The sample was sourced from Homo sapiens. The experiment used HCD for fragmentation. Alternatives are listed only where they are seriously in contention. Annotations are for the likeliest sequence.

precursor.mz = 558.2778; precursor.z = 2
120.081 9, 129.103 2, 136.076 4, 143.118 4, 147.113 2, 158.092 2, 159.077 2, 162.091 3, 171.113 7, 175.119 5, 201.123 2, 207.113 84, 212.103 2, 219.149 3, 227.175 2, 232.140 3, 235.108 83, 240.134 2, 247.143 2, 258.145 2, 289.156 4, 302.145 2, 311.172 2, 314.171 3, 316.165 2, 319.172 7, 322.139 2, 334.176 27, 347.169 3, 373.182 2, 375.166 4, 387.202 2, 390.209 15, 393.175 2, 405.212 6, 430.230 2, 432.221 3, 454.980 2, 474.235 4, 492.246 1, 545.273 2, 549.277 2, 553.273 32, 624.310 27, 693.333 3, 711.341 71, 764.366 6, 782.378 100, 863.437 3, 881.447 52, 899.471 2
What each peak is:
175.119 → y1 +R
232.140 → y2 +G
319.172 → y3 +S
390.209 → y4 +A
553.273 → y5 +Y
624.310 → y6 +A
711.341 → y7 +S
782.378 → y8 +A
881.447 → y9 +V
235.108 → b2 +SF
334.176 → b3 +V
405.212 → b4 +A
492.246 → b5 +S
158.092 → y1-NH3
302.145 → y3-NH3
373.182 → y4-NH3
693.333 → y7-H2O
347.169 → y7-H2O++
764.366 → y8-H2O
863.437 → y9-H2O
432.221 → y9-H2O++
316.165 → b3-H2O
387.202 → b4-H2O
474.235 → b5-H2O
545.273 → b6-H2O
207.113 → a2
549.277 → prec-H2O++
143.118 → internal VA-CO
159.077 → internal AS
171.113 → internal VA
219.149 → internal FV-CO
240.134 → internal VAS-H2O
247.143 → internal FV
258.145 → internal VAS
322.139 → internal SAY
393.175 → internal ASAY
120.081 → imm(F)
136.076 → imm(Y)
Putative peptide: SFVASAYASGR
Confidence: 99%
Mods: none; Elemental formula: C49H74N14O16; Error: +0.3 ppm; Matched intensity: 95%; Protein: Protein naked cuticle homolog 2 (NKD2, Q969F2); Position in protein: 23-33; Protein's organism: Homo sapiens; Measured neutral mass: 1114.541 Da; Residues the ladder does not order: S1-F2